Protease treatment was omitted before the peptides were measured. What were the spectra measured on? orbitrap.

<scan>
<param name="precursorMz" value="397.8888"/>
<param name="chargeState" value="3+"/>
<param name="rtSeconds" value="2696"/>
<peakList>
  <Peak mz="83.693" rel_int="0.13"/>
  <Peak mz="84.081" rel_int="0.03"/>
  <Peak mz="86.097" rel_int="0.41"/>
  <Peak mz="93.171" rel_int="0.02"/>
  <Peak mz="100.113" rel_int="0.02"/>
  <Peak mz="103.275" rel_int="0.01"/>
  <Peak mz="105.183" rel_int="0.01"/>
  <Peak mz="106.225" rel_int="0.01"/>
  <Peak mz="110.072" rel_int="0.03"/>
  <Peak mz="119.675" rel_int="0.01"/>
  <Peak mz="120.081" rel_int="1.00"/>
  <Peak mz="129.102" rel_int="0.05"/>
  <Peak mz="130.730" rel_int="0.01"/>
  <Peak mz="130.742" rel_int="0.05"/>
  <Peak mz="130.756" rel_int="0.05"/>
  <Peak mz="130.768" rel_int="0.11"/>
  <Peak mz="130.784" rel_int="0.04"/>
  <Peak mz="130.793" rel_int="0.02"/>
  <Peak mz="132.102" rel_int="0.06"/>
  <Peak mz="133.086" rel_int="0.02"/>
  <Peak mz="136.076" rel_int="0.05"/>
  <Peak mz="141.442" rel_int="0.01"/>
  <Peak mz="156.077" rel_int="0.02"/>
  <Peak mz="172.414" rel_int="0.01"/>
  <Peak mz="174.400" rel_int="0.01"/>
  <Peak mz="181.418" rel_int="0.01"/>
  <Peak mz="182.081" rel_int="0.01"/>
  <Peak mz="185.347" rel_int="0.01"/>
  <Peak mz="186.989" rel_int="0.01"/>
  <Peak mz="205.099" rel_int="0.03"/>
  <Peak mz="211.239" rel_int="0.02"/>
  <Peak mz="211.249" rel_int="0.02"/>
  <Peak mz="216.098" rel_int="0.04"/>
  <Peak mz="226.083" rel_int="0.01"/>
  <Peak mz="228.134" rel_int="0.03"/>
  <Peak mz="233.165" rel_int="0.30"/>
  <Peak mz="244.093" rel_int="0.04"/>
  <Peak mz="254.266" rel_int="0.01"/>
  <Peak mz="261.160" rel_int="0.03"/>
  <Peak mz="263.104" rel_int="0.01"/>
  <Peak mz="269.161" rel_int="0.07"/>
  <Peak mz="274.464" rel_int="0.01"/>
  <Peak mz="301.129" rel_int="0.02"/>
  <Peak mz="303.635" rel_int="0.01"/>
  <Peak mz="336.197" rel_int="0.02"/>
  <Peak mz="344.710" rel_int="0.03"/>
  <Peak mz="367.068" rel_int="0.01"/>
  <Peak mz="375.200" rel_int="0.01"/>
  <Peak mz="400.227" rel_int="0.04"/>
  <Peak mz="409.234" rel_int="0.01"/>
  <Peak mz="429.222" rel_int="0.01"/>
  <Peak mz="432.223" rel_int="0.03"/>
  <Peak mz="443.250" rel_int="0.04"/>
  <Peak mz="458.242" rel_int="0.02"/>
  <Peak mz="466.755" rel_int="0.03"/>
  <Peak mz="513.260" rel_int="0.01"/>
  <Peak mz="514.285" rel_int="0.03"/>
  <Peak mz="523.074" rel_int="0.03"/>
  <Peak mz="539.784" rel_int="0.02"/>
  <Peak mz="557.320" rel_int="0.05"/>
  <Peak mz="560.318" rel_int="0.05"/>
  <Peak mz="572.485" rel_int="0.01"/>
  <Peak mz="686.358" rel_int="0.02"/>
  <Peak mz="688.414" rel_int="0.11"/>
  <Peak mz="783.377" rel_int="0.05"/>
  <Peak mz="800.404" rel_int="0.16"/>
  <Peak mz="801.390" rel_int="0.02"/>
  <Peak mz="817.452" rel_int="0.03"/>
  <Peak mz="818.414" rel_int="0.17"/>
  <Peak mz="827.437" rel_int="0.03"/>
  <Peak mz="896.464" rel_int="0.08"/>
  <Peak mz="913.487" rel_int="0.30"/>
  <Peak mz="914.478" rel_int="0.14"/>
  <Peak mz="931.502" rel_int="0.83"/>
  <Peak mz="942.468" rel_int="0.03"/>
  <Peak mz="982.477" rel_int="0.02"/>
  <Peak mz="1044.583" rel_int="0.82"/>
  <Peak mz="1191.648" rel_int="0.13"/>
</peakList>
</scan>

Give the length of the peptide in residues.
The peptide is 9 residues long.

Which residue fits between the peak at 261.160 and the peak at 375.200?
Spacing 114.040 -> asparagine (N), residue mass 114.043.

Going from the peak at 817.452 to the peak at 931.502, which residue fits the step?
The observed gap, 114.050, agrees with the residue mass of asparagine (N), 114.043.

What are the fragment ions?
imm F 120.081; y7 931.502; y8 1044.583; imm L/I 86.097; y7-H2O 913.487; a2 233.165; y7-NH3 914.478; p 1191.648; y5 688.414; y2 269.161; y1 132.102; int(KKYH) 557.320; imm Y 136.076; y4 560.318; y6-H2O(2+) 400.227; int(NE-CO) 216.098; int(NE) 244.093; imm H 110.072; y6 817.452; y8-NH3(2+) 514.285; int(IN) 228.134; y3 432.223; imm K-NH3 84.081; y5(2+) 344.710; b2 261.160; int(YH) 301.129; y5-NH3(2+) 336.197; y6(2+) 409.234; b3 375.200; int(KYH) 429.222; int(NE-H2O) 226.083

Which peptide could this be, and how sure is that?
- FINEKKYHL (confidence 0.99)

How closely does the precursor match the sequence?
Theoretical m/z 397.8889; mass error -0.2 ppm.

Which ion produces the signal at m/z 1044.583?
m/z: 1044.583 | Ion: y8 | Description: the last 8 residues (INEKKYHL), charge 1+